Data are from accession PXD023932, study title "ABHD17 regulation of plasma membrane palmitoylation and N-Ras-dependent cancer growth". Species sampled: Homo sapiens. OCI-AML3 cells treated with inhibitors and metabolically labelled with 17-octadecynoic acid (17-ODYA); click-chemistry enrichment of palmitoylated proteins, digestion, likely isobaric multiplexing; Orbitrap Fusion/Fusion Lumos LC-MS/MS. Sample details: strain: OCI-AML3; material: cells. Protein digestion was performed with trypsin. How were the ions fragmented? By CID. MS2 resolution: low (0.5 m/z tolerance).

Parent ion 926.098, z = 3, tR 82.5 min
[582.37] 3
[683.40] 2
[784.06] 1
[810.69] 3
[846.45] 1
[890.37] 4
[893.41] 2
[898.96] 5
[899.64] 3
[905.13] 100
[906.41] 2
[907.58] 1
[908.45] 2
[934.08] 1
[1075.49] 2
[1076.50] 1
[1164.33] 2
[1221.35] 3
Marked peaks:
ion	m/z
b14++	905.13
y7-NH3	893.41
Shortlist:
- [+229.1629]-QLEETNNDYETADGGYM[+15.9949]TLNPR, probability 60%
Neutral mass: 2775.272 Da